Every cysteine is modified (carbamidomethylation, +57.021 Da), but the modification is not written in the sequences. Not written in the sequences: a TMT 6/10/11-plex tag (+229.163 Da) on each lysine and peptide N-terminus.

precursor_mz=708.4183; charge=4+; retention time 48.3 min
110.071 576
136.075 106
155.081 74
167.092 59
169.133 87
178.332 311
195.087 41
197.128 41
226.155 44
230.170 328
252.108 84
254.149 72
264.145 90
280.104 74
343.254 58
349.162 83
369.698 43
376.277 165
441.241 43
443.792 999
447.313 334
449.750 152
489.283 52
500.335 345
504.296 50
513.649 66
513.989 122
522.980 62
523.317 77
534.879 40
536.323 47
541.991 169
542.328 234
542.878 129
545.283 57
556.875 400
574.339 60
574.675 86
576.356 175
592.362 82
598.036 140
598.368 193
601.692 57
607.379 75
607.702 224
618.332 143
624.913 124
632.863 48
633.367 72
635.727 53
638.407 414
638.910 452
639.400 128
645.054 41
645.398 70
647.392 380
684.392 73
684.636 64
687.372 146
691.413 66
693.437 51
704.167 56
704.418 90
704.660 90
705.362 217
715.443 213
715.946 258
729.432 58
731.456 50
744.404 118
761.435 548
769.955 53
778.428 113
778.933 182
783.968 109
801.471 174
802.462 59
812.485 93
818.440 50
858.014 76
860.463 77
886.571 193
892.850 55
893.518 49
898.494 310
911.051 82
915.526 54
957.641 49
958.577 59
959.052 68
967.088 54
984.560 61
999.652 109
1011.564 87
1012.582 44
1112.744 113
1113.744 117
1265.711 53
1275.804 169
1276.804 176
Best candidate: IKADIIYPGHGPVIHNAEAK, 99%
Elemental formula: C122[13C]12H215N30[15N]3O33
Theoretical neutral mass: 2829.6474 Da
Bonds covered: 16 of 19
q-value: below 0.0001
Organism: Homo sapiens
Observed mass: 2829.644 Da
Ions assigned: y1 at 376.277 | y2 at 447.313 | y3 at 576.356 | y4 at 647.392 | y5 at 761.435 | y6 at 898.494 | y6(2+) at 449.750 | y10(2+) at 632.863 | y13(2+) at 778.428 | y17(3+) at 687.372 | b1 at 343.254 | b4 at 886.571 | b4(2+) at 443.792 | b5 at 999.652 | b5(2+) at 500.335 | b6 at 1112.744 | b6(2+) at 556.875 | b7 at 1275.804 | b7(2+) at 638.407 | b9(2+) at 715.443 | b10(2+) at 783.968 | b10(3+) at 522.980 | b11(2+) at 812.485 | b11(3+) at 541.991 | b12(3+) at 574.339 | b14(2+) at 967.088 | b14(3+) at 645.054 | y5-NH3 at 744.404 | y6-NH3(2+) at 441.241 | b14-NH3(2+) at 958.577 | prec-NH3(4+) at 704.167 | internal PG at 155.081 | internal GH-CO at 167.092 | internal PV-CO at 169.133 | internal GH at 195.087 | internal PV at 197.128 | internal HN at 252.108 | internal GPV at 254.149 | internal PGHG at 349.162 | internal PGHGPV at 545.283 | imm(H) at 110.071 | imm(Y) at 136.075 | intact tag at 230.170 | b10(3+) M+1 at 523.317 | b11(3+) M+1 at 542.328 | b12(3+) M+1 at 574.675 | y10(2+) M+1 at 633.367 | b7(2+) M+1 at 638.910 | prec-NH3(4+) M+1 at 704.418 | b9(2+) M+1 at 715.946 | y13(2+) M+1 at 778.933 | b6 M+1 at 1113.744 | b7 M+1 at 1276.804

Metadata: The sample under study is from Homo sapiens. Experimental condition: material: cultured cells. The digest was prepared with trypsin. Run on Orbitrap Fusion Lumos, fragmented with HCD.